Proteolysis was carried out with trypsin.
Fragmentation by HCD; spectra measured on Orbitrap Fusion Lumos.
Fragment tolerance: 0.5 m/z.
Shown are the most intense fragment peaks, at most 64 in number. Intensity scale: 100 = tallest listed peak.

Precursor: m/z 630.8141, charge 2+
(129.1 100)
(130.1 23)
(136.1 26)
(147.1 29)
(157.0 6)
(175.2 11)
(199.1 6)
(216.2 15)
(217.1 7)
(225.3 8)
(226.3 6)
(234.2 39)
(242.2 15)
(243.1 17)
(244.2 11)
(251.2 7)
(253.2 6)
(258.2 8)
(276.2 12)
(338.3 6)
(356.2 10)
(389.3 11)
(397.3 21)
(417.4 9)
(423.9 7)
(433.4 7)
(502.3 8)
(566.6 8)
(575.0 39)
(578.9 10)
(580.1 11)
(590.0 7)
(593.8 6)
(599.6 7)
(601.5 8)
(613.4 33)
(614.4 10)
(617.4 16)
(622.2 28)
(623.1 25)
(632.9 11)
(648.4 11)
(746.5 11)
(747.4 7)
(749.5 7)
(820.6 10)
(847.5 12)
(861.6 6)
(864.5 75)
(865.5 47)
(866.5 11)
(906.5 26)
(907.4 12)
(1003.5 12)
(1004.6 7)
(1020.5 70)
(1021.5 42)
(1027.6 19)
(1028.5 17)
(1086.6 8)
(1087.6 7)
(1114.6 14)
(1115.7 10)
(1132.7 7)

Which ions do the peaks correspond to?
129.1,a1
136.1,imm. Y
147.1,y1
216.2,y2-H2O
234.2,y2
242.2,a2
253.2,b2-NH3
397.3,y3
433.4,b3
502.3,b4-H2O
613.4,y5
614.4,y5 isotope
622.2,precursor-H2O++
648.4,b5
749.5,b6
847.5,b7-NH3
864.5,b7
865.5,b7 isotope
1027.6,b8
1114.6,b9
1115.7,b9 isotope

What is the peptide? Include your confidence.
RLYSQTDYSK
Chance of being right: 0.99
Next best: none in contention

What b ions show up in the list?
b3, b5, b6, b7, b8 and b9.

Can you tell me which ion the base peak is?
The identity of the m/z 129.1 peak is a1: the first residue (R), charge 1+, minus CO.